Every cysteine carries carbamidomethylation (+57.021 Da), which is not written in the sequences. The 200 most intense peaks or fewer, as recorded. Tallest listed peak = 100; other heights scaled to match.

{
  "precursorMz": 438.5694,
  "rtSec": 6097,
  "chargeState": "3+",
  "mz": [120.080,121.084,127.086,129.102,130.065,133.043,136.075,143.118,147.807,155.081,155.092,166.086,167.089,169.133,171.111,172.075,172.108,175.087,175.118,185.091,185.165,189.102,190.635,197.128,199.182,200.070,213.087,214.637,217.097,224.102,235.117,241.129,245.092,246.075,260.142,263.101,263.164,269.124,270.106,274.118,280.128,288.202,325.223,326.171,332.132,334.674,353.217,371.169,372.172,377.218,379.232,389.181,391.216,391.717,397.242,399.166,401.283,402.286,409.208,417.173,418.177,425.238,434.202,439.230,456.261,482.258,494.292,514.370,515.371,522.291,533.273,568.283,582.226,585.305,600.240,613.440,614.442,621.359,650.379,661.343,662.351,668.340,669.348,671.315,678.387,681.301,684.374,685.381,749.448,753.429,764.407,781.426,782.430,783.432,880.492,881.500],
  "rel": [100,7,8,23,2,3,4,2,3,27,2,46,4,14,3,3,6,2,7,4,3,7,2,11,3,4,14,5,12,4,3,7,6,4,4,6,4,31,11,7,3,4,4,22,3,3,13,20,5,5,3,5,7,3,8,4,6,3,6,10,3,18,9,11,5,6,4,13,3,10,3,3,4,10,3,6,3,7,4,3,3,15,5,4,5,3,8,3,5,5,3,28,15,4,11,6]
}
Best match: MKPVPDLVPGNF
Confidence: 0.99
PTMs: none
Molecular formula: C61H96N14O16S
Theoretical neutral mass: 1312.6849 Da
Error: +1.1 ppm
Bonds covered: 7 of 11
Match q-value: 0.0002
Organism: Homo sapiens
Order not shown by the fragments: M1-K2, P3-V4, P5-D6, P9-G10
Fragment ions: Imm-F (120.080); Imm-F iso1 (121.084); y1 (166.086); y1 iso1 (167.089); b2 (260.142); y2-NH3 (263.101); internal PGN (269.124); y2 (280.128); internal KPV (325.223); internal PDL (326.171); b6^2+ (334.674); b7^2+ (391.216); b7^2+ iso1 (391.717); internal PVPD (409.208); y4-NH3 (417.173); y4-NH3 iso1 (418.177); internal VPDL (425.238); y4 (434.202); b4 (456.261); internal PVPDL (522.291); y5 (533.273); internal PVPDLV (621.359); b6 (668.340); b6 iso1 (669.348); a7 (753.429); b7-NH3 (764.407); b7 (781.426); b7 iso1 (782.430); b7 iso2 (783.432); b8 (880.492); b8 iso1 (881.500)

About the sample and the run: The sample was sourced from Homo sapiens. Conditions of this sample: material: L-PRF conditioned medium; extract: conditioned medium, 3 kDa ultrafiltration. Digestion: trypsin. Measured on LTQ Orbitrap Elite (HCD).